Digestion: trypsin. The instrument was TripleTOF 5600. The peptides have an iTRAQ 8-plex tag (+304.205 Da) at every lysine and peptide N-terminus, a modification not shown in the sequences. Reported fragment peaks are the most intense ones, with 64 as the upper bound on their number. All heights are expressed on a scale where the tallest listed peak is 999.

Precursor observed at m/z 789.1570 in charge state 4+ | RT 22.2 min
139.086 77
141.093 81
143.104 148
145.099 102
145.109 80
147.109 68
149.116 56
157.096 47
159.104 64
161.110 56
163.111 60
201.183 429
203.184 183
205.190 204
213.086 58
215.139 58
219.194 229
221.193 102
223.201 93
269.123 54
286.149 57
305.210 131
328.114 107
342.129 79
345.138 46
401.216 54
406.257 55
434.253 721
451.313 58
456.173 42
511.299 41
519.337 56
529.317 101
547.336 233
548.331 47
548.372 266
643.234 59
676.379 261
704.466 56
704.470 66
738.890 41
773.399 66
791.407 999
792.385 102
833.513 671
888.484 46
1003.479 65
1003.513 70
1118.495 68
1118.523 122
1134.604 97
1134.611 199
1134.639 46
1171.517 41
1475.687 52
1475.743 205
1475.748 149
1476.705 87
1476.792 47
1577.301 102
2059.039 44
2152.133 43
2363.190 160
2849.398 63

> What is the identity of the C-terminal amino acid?
Lysine (K).

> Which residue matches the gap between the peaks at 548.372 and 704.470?
The residue matching the gap of 156.098 is arginine (R), residue mass 156.101.

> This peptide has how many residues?
Peptide length = 18 residues.

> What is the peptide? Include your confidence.
1. EIEDPDDQKPEDWDERPK (prob. 0.99)

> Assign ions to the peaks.
451.313 y1 | 548.372 y2 | 704.470 y3 | 833.513 y4 | 1134.611 y6 | 1475.743 y9 | 2363.190 y14 | 434.253 b1 | 547.336 b2 | 676.379 b3 | 791.407 b4 | 1003.479 b6 | 1118.523 b7 | 888.484 b10(2+) | 773.399 b4-18 | 406.257 a1 | 519.337 a2 | 1577.301 prec(2+) | 213.086 int(DP) | 286.149 int(ER) | 328.114 int(DPD) | 342.129 int(EDP) | 456.173 int(PDDQ) | 643.234 int(PEDWD) | 305.210 whole tag